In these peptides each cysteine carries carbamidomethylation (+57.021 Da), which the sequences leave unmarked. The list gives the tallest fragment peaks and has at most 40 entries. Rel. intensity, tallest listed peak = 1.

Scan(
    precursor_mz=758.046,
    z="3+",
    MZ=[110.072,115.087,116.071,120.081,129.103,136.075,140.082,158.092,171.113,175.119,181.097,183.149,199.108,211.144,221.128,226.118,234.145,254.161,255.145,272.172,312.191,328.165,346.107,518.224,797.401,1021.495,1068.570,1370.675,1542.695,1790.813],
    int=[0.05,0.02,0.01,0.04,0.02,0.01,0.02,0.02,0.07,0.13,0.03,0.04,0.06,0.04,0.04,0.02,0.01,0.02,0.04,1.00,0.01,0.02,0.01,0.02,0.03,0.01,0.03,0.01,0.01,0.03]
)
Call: IPTFGDYSVSHPQTELLDPR
ID confidence: 0.90
Elemental formula: C102H154N26O33 | Intensity explained: 87% | Bonds covered: 5 of 19 | Species: Cupriavidus necator | Neutral mass: 2271.116 Da | Order taken from the database: I1-P2, F4-H11, P12-D18
Peak assignments:
- 110.072: imm. H
- 120.081: imm. F
- 136.075: imm. Y
- 158.092: y1-17
- 171.113: internal PT-28
- 175.119: y1
- 181.097: internal PT-18
- 183.149: a2
- 199.108: internal PT
- 211.144: b2
- 226.118: internal PQ
- 254.161: y2-18
- 255.145: y2-17
- 272.172: y2
- 312.191: b3
- 518.224: internal PTFGD
- 1068.570: y9

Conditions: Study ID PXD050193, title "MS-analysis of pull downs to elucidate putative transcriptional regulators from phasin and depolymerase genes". The sample derives from Cupriavidus necator H16. Recorded for this sample: strain: Re2058/pCB113 (derived from H16); material: promoter pull-down eluate from crude protein extract; medium: mineral salts medium with canola oil and urea; treatment: promoter DNA pull-down. Proteins were subjected to digestion with trypsin. The experiment used Q Exactive HF as its mass spectrometer. Fragment m/z values are singly charged equivalents where a charge could be assigned, and as recorded otherwise.